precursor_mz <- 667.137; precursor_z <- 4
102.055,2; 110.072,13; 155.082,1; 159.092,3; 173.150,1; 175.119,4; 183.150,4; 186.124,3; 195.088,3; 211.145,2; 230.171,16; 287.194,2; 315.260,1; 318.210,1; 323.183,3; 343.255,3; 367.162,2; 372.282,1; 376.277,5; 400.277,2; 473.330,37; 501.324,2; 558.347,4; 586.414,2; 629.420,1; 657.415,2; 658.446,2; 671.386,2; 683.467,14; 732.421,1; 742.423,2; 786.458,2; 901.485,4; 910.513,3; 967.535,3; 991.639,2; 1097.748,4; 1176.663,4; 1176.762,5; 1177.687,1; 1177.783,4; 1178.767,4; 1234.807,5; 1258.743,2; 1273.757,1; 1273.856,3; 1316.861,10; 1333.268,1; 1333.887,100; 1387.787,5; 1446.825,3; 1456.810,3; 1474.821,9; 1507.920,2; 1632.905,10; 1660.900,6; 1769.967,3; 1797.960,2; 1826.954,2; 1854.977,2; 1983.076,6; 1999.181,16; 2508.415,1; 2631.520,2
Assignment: GITGVEDK(tmt)ESWHGK(tmt)PLPK(tmt) - probable
Modifications: a TMT 6/10/11-plex tag on K8, a TMT 6/10/11-plex tag on K14 and a TMT 6/10/11-plex tag on K18
Elemental formula: C113[13C]12H200N27[15N]3O33
Calculated mass: 2664.5208 Da
Share of listed intensity explained: 29%
Bond coverage: 7 of 17
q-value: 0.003
Source protein: Transketolase (TKT, P29401)
Protein's organism: Homo sapiens
Observed mass: 2664.519 Da
Stretches of unproven order: G1-E9, S10-W11, G13-K14
Ions assigned: {"102.055": "imm E", "110.072": "imm H", "159.092": "imm W", "230.171": "cleaved tag", "376.277": "y1", "473.330": "y2", "586.414": "y3", "683.467": "y4", "1097.748": "y6", "1234.807": "y7", "1333.268": "precursor^2+", "1507.920": "y9", "1983.076": "b14"}

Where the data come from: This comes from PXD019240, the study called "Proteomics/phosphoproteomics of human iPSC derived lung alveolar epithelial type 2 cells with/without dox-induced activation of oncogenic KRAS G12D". Sample from Homo sapiens. Sample conditions: strain: iPSC line with NKX2-1 GFP and SFTPC tdTomato reporters; material: iPSC-derived alveolar epithelial type 2 cells; genotype: doxycycline-inducible KRAS G12D in AAVS1; extract: whole proteome; tmt mix: doxycycline vs vehicle. Digestion protease: trypsin. The mass spectrometer used for acquisition was Q Exactive HF-X. Note that fragments of known charge are reported as if singly charged.